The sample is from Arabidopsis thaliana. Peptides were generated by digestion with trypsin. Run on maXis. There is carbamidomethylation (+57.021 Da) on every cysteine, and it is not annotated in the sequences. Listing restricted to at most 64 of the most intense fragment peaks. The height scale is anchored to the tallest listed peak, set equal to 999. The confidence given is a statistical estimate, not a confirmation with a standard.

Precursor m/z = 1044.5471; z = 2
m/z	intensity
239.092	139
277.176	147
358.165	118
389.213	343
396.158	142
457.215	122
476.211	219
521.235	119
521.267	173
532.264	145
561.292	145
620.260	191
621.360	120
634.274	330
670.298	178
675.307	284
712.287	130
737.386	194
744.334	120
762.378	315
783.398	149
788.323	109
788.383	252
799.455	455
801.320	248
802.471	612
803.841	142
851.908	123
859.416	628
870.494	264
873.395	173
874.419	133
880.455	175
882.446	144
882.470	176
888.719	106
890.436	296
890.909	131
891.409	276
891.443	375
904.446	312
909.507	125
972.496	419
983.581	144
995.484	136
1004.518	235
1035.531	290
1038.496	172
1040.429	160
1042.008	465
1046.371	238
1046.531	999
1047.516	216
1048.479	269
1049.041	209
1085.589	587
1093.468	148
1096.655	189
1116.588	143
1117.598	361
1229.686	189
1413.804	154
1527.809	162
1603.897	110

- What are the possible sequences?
  #1 [Gln->pyro-Glu]-QYASEILAILLQNSTANQK (firm)

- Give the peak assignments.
  m/z 389.213: y3+
m/z 561.292: y5+
m/z 675.307: b6+
m/z 762.378: y7+
m/z 788.383: b7+
m/z 859.416: b8+
m/z 873.395: y8-NH3+
m/z 890.436: y8+
m/z 972.496: b9+
m/z 1035.531: p-H2O++
m/z 1085.589: b10+
m/z 1116.588: y10+
m/z 1229.686: y11+
m/z 1413.804: y13+
m/z 1527.809: b14+

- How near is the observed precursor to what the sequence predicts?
  The calculated m/z equals 1044.5522; accordingly, the error equals -4.9 ppm.

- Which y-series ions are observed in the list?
  y3, y5, y7, y8, y10, y11 and y13.